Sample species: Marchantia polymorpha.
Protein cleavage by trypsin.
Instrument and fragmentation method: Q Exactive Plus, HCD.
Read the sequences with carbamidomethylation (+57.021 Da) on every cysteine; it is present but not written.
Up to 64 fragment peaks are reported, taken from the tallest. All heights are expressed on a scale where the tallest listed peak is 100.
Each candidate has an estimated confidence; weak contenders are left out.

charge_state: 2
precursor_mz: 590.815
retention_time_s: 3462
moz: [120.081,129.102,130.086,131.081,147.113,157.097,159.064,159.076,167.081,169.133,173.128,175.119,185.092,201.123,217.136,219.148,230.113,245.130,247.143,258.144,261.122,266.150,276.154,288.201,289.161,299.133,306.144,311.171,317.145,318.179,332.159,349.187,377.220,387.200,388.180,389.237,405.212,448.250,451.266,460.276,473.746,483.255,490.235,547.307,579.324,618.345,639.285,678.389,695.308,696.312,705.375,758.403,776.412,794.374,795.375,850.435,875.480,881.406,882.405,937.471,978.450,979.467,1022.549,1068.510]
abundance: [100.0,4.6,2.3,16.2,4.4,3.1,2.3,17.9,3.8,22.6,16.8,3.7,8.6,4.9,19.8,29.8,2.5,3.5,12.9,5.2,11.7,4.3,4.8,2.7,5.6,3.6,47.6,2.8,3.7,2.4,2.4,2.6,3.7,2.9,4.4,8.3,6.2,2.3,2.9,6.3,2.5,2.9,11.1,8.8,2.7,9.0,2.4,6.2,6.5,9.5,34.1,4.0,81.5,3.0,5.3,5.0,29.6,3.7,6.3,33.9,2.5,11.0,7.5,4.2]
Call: SAFVASASALEK
Certainty: near certain
Modified residues: none
From protein: Maintenance of Photosystem II under High light 2 C-terminal domain-containing protein (AXG93_2528s2120, A0A176WPT9)
Observed mass: 1179.615 Da
Matched peaks: 120.081 is immonium F, 129.102 is y1-H2O, 130.086 is y1-NH3, 131.081 is a2, 147.113 is y1, 159.076 is b2, 219.148 is internal FV-CO, 230.113 is internal ASA, 247.143 is internal FV, 258.144 is y2-H2O, 276.154 is y2, 306.144 is b3, 317.145 is internal ASAS, 318.179 is internal AFV, 377.220 is a4, 387.200 is b4-H2O, 389.237 is y3, 405.212 is b4, 460.276 is y4, 547.307 is y5, 618.345 is y6, 705.375 is y7, 758.403 is y8-H2O, 776.412 is y8, 875.480 is y9, 1022.549 is y10